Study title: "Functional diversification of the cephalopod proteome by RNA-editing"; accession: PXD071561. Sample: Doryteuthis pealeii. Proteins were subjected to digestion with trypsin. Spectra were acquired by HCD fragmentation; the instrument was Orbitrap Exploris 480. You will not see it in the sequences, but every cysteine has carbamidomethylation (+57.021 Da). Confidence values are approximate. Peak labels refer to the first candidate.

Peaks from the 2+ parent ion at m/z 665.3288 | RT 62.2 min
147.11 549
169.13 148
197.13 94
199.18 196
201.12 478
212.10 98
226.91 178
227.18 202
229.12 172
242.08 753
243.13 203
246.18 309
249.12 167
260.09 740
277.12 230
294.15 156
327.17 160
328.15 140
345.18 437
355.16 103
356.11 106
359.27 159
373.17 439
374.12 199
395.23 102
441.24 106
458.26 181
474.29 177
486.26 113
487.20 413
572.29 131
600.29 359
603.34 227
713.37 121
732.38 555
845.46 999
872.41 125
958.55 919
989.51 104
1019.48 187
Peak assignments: 147.11 = y1 +K; 395.23 = y3 +TF; 872.41 = y7; 1019.48 = y8 +F; 212.10 = b2 +NP; 294.15 = b3-NH3
Candidates:
- NPVFNESFTFK, probability 90%
Modified residues: none; Error: +2.2 ppm; Bond coverage: 5 of 10; Neutral mass: 1328.643 Da; Order taken from the database: N1-P2, N5-F8, T9-F10